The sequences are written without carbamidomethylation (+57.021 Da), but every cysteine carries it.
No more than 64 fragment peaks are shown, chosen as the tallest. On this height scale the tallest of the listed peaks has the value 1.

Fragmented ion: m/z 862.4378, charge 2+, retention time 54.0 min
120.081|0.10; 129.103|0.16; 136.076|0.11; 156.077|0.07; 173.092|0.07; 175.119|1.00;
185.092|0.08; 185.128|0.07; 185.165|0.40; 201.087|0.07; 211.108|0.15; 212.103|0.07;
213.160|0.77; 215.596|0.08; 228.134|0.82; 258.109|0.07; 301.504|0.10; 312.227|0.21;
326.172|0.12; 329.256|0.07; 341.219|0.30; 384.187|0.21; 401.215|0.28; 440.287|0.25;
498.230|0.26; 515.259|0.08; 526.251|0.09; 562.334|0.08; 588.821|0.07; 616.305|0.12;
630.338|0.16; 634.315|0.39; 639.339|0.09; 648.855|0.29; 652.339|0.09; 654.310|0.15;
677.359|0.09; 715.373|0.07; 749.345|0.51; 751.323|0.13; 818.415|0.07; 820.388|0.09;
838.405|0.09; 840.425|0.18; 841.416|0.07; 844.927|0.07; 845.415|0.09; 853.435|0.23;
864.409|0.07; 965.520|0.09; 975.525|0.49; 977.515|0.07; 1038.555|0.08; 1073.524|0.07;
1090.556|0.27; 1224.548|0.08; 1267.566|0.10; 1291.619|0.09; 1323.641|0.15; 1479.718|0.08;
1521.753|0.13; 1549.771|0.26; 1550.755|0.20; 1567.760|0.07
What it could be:
- VQLVGDDLFVTNPER, carrying a sodium ion in place of a proton (+21.982 Da) at an undetermined site, favoured, 65%
- VQIVGDDLFVTNPER, carrying a sodium ion in place of a proton (+21.982 Da) at an undetermined site, outside chance, 25%
These differ only by I and L, which have the same mass.
Neutral mass: 1722.861 Da
Peak annotations, taking the likeliest candidate:
immonium F: 120.081
y1: 175.119
LV-CO internal: 185.165
b2-NH3: 211.108
NP internal: 212.103
LV internal: 213.160
b2: 228.134
b3: 341.219
y3-NH3: 384.187
y3: 401.215
b4: 440.287
y4-NH3: 498.230
y4: 515.259
y5: 616.305
b6: 634.315
y6: 715.373
b7: 749.345
prec-H2O^2: 853.435
y8: 975.525
y9-NH3: 1073.524
y9: 1090.556
y11-NH3: 1267.566
y13-NH3: 1479.718

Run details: Biological source: Streptomyces peucetius subsp. caesius. Protein digestion was performed with trypsin. Measured on Q Exactive HF (HCD).